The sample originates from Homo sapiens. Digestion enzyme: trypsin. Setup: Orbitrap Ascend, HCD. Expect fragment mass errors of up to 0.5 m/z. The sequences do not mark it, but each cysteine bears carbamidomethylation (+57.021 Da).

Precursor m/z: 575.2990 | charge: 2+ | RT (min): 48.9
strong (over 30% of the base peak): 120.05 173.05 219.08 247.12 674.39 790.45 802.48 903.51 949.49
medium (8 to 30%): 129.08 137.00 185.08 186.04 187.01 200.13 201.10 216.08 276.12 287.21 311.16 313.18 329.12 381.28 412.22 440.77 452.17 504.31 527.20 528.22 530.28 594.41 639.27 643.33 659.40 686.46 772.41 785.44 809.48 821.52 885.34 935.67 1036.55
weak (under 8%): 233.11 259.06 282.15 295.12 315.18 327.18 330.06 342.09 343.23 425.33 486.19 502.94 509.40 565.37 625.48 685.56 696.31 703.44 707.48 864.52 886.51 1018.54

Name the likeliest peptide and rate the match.
TVFQFDVQR(+10.01)
Certainty: 99%

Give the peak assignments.
120.05 is immonium F; 173.05 is a2; 185.08 is y1; 201.10 is b2; 295.12 is y2-H2O; 313.18 is y2; 412.22 is y3; 509.40 is y4-H2O; 527.20 is y4; 674.39 is y5; 785.44 is y6-NH3; 802.48 is y6; 949.49 is y7

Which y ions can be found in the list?
y1, y2, y3, y4, y5, y6 and y7.